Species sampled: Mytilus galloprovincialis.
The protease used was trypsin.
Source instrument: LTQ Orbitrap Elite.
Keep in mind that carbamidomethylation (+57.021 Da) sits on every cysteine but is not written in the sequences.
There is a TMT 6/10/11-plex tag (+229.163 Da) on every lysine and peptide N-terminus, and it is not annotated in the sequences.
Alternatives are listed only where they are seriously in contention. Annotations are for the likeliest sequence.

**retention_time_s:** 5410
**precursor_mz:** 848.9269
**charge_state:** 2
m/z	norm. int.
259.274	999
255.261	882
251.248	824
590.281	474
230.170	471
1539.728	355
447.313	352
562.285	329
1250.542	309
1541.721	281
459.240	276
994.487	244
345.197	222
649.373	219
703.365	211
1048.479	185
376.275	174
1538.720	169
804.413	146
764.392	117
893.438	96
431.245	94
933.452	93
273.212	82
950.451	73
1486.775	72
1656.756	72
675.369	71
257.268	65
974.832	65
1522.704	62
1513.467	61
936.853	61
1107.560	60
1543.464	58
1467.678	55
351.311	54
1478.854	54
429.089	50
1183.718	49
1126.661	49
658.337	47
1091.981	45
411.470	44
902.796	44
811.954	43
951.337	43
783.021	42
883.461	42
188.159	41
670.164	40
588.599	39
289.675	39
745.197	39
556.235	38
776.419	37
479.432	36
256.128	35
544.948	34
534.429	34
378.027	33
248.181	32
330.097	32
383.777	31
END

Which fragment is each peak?
y1	376.275
y2	447.313
y4	649.373
y5	764.392
y6	893.438
y7	994.487
y8	1107.560
b1	345.197
b2	459.240
b3	590.281
b4	703.365
b5	804.413
b6	933.452
b7	1048.479
b9	1250.542
a2	431.245
a3	562.285
a4	675.369
a5	776.419
whole tag	230.170

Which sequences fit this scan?
DNMITEDSDAK - 99%